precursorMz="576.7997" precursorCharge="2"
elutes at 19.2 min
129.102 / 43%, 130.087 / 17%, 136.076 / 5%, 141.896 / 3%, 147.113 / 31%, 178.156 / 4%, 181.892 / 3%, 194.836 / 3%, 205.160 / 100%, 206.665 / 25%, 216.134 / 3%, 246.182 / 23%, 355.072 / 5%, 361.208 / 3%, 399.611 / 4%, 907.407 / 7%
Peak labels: 147.113 [y1], 246.182 [y2], 361.208 [y3], 216.134 [b2], 907.407 [b8], 129.102 [y1-H2O], 130.087 [y1-NH3], 136.076 [imm. Y]
Best candidate: KSDNALYDVK
Posterior probability: 0.90
Monoisotopic mass: 1151.5823 Da; Measured neutral mass: 1151.585 Da

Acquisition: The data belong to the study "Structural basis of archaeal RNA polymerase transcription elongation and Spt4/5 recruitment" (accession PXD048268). The sample comes from Pyrococcus furiosus. Structure-function study of archaeal RNA polymerase and Spt4/5 in Pyrococcus furiosus. Affinity purification-mass spectrometry compared His-tagged RNA polymerase (rpoD-tagged strain) pulldowns with a His-tag-only control strain to identify interacting proteins, four replicates each. Experimental condition: strain: HisOnly; material: His-tag affinity eluate from cell lysate; genotype: plasmid expressing 6xHis-tag only; treatment: pulldown bait: His-tag only (control); time: 12 hours growth; medium: half-strength SME with yeast extract, peptone, pyruvate; setting: 95 °C, anaerobic. The enzyme used for digestion was trypsin. Mass spectrometer used: Q Exactive HF.